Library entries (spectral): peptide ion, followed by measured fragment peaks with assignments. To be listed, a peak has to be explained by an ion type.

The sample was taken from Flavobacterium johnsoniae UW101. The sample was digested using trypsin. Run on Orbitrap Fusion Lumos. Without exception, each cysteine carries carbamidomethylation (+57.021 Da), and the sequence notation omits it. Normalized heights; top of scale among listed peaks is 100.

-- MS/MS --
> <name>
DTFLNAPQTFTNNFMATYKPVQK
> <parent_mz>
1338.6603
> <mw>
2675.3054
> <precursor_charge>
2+
ProductMz     norm. int.    annotation
=========================================
186.087       7             internal NA
199.071       8             b2-H2O
217.082       11            b2
226.118       28            internal PQ
228.135       9             internal LN
257.161       14            y2-H2O
258.145       15            y2-NH3
275.172       10            y2
292.165       7             internal YK
299.173       6             internal LNA
309.156       10            internal PQT-H2O
325.187       21            internal PVQ
327.167       23            internal PQT
346.140       79            b3-H2O
364.151       36            b3
375.204       11            internal FLN
446.240       12            internal FLNA
471.293       100           y4
474.235       7             internal PQTF
477.234       12            b4
591.275       9             b5
599.388       34            y5
644.306       12            b6-H2O
645.292       8             b6-NH3
662.316       44            b6
762.450       9             y6
863.502       21            y7
934.538       17            y8
1008.009      26            y17++
1065.578      20            y9
1212.643      7             y10
1326.690      6             y11
1440.729      16            y12
1541.780      26            y13
1688.843      8             y14
1789.896      14            y15
Match confidence: 99%

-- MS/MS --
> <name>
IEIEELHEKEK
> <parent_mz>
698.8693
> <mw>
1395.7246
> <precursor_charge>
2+
ProductMz     norm. int.    annotation
=========================================
129.102       20            y1-H2O
130.086       11            y1-NH3
147.113       16            y1
215.139       62            a2
243.134       100           b2
258.145       16            y2-H2O
259.092       6             internal EE
267.108       6             internal HE
276.155       10            y2
356.217       10            b3
372.177       11            internal EIE
404.249       7             y3
501.220       8             internal EIEE
533.295       13            y4
577.807       46            y9++
633.322       10            y10-H2O++
642.328       29            y10++
670.352       30            y5
783.437       19            y6
912.479       27            y7
1041.521      52            y8
1136.594      6             y9-H2O
1154.605      59            y9
1232.610      8             b10-H2O
1283.647      11            y10
1284.642      12            y10 M+1
Match confidence: 99%

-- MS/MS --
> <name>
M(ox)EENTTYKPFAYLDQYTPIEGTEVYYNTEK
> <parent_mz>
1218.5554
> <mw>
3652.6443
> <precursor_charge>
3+
ProductMz     norm. int.    annotation
=========================================
183.148       36            internal PI-CO
211.143       19            internal PI
216.097       10            internal NT
217.133       7             internal PF-CO
244.092       18            internal EN
245.128       9             internal PF
249.089       13            a2
259.074       12            b2-H2O
276.155       6             y2
277.085       25            b2
292.165       6             internal YK
316.165       21            internal PFA
340.186       19            internal PIE
357.176       7             internal LDQ
377.203       15            y3
392.181       7             internal YLD
406.128       24            b3
444.260       7             internal KPFA
479.228       10            internal PFAY
491.245       24            y4
520.171       12            b4
592.313       9             internal PFAYL
603.208       6             b5-H2O
621.218       12            b5
627.297       14            internal PIEGTE
654.309       38            y5
704.254       8             b6-H2O
707.340       13            internal PFAYLD
771.870       11            y13++
817.373       55            y6
867.319       12            b7-H2O
885.331       9             b7
916.439       27            y7
1045.484      15            y8
1146.528      13            y9
1186.535      6             y10-NH3
1203.552      53            y10
1314.593      15            y11-H2O
1328.585      8             b11
1332.596      47            y11
1445.681      12            y12
1491.653      8             b12
1524.719      13            y13-H2O
1525.719      16            y13-NH3
1542.732      100           y13
1643.782      19            y14
1719.757      7             b14
1806.847      7             y15
Match confidence: 99%

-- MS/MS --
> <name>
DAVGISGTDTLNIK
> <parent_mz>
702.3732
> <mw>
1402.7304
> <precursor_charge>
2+
ProductMz     norm. int.    annotation
=========================================
129.102       7             y1-H2O
130.086       4             y1-NH3
143.118       17            internal AV-CO
147.113       8             y1
157.097       4             internal VG
159.076       17            a2
171.113       5             internal AV
187.071       39            b2
228.134       5             internal LN
242.186       4             y2-H2O
258.145       8             a3
260.197       5             y2
286.140       26            b3
315.167       5             a4
343.161       53            b4
357.214       6             y3-NH3
374.240       19            y3
428.250       7             a5
456.244       6             b5
465.749       4             y9-H2O++
487.324       9             y4
588.373       15            y5
804.447       10            y7
861.468       42            y8
930.487       7             y9-H2O
948.500       100           y9
1061.581      11            y10
1100.604      4             y11-H2O
1118.604      53            y11
1217.663      4             y12
Match confidence: 99%